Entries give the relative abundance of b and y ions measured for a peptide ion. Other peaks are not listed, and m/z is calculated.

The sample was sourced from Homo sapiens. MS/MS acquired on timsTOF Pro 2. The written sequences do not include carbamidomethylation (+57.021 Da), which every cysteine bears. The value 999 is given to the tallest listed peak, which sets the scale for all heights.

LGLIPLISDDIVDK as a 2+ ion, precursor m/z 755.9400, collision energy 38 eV
262.140; 182 <y2> | 284.197; 580 <b3> | 361.208; 110 <y3> | 397.281; 101 <b4>
474.292; 61 <y4> | 494.334; 92 <b5> | 589.319; 275 <y5> | 607.418; 80 <b6>
704.346; 52 <y6> | 720.502; 130 <b7> | 791.378; 335 <y7> | 807.534; 100 <b8>
904.462; 280 <y8> | 1017.546; 130 <y9> | 1114.599; 999 <y10> | 1227.683; 63 <y11>
1397.789; 42 <y13>

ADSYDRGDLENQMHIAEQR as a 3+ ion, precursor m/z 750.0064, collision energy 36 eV
377.204; 677 <y6++> | 432.220; 621 <y3> | 563.775; 999 <y9++> | 616.341; 932 <y5>
682.789; 943 <b12++> | 684.838; 533 <y11++> | 708.295; 633 <b6> | 753.400; 433 <y6>
765.316; 522 <b7> | 770.862; 366 <y13++> | 816.839; 910 <b14++> | 848.913; 688 <y14++>
880.343; 266 <b8> | 884.441; 100 <y7> | 908.900; 833 <b16++> | 993.427; 788 <b9>
1031.474; 444 <y17++> | 1122.470; 100 <b10>

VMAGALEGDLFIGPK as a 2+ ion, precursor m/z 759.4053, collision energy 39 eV
231.116; 999 <b2> | 244.166; 623 <y2> | 301.187; 552 <y3> | 302.153; 623 <b3>
414.271; 740 <y4> | 430.212; 505 <b5> | 561.340; 458 <y5> | 672.339; 212 <b7>
674.424; 599 <y6> | 729.360; 458 <b8> | 789.451; 270 <y7> | 844.387; 529 <b9>
846.472; 764 <y8> | 957.471; 165 <b10> | 975.515; 646 <y9> | 1088.599; 517 <y10>
1159.636; 611 <y11> | 1216.657; 540 <y12> | 1217.623; 129 <b12> | 1287.694; 235 <y13>

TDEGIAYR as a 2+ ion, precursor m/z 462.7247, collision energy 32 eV
217.082; 164 <b2> | 338.182; 161 <y2> | 346.124; 181 <b3> | 403.146; 152 <b4>
409.219; 367 <y3> | 522.303; 363 <y4> | 579.325; 999 <y5> | 708.367; 520 <y6>
823.394; 85 <y7>

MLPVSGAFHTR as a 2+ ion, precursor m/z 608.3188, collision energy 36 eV
560.294; 171 <y4> | 631.331; 757 <y5> | 688.353; 599 <y6> | 775.385; 999 <y7>
874.453; 314 <y8> | 971.506; 685 <y9>

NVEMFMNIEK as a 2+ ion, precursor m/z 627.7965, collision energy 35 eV
276.155; 567 <y2> | 343.161; 999 <b3> | 389.239; 623 <y3> | 474.202; 448 <b4>
503.282; 551 <y4> | 621.270; 328 <b5> | 634.323; 551 <y5> | 752.311; 448 <b6>
781.391; 400 <y6> | 912.432; 448 <y7> | 1041.474; 336 <y8>

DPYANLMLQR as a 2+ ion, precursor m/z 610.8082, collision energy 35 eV
303.178; 503 <y2> | 376.150; 510 <b3> | 447.187; 65 <b4> | 547.302; 539 <y4>
561.230; 345 <b5> | 660.386; 201 <y5> | 774.429; 719 <y6> | 845.466; 999 <y7>
1008.530; 316 <y8>

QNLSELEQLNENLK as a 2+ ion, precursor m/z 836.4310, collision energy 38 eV
260.197; 681 <y2> | 356.193; 752 <b3> | 617.325; 796 <y5> | 685.352; 566 <b6>
730.409; 557 <y6> | 858.468; 999 <y7> | 942.453; 195 <b8> | 987.511; 186 <y8>
1100.595; 380 <y9> | 1229.637; 566 <y10> | 1316.669; 283 <y11>

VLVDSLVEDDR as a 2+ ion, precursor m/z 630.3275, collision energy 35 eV
290.146; 812 <y2> | 405.173; 523 <y3> | 514.287; 398 <b5> | 534.215; 617 <y4>
633.284; 468 <y5> | 746.368; 367 <y6> | 833.400; 999 <y7> | 948.427; 609 <y8>
1047.495; 500 <y9> | 1160.579; 741 <y10>